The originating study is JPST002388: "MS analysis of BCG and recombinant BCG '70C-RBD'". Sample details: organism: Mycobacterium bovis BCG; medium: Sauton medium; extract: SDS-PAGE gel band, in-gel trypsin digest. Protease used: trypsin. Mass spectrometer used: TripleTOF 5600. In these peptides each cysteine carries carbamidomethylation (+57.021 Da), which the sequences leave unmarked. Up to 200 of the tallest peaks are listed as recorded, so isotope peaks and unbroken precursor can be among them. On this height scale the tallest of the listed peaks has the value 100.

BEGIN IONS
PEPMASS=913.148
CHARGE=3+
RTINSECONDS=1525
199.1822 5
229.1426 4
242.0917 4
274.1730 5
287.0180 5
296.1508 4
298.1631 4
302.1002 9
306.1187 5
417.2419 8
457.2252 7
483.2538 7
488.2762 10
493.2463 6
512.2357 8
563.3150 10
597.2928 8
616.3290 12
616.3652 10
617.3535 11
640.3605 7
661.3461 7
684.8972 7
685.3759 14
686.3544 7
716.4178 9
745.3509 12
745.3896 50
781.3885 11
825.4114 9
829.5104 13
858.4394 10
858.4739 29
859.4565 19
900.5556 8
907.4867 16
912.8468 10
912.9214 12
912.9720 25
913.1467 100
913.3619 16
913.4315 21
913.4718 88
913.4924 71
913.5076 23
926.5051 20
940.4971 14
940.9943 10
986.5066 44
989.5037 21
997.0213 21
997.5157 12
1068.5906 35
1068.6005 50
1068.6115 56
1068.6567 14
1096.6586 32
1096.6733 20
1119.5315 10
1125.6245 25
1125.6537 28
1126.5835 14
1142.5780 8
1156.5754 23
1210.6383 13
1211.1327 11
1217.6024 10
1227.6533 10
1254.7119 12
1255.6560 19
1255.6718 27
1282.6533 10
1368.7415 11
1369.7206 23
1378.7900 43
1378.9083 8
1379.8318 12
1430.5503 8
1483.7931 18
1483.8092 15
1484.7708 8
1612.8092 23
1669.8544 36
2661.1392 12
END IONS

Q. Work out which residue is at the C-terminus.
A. Arginine, R.

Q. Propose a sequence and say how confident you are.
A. LIGATAHYVTEVLDEGPIIEQDVVR (very high, 99%)

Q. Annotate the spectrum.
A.
precursor 3+	913.1467
precursor 3+ iso1	913.4718
y6	745.3896
y9	1068.6005
b16	1669.8544
y7	858.4739
b12	1255.6718
y10	1125.6245
b11	1156.5754
y12	1369.7206
b15	1612.8092
b19 2+	997.0213
b9	926.5051
b14	1483.7931
precursor-NH3 3+	907.4867
b18 2+	940.4971
y12 2+	685.3759
y5	616.3290
b19 2+ iso1	997.5157
y11	1254.7119
b13	1368.7415
b18 2+ iso1	940.9943
y22 2+	1227.6533
y4	488.2762
y10 2+	563.3150
int DEG	302.1002
int EVLD	457.2252
b13 2+	684.8972
a2	199.1822

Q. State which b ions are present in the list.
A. b9, b11, b12, b13, b14, b15, b16, b18 and b19.

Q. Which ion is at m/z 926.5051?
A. m/z 926.5051 is labelled b9, which refers to the first 9 residues (LIGATAHYV), charge 1+.

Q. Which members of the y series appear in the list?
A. y4, y5, y6, y7, y9, y10, y11, y12 and y22.

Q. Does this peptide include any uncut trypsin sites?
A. Count: 0.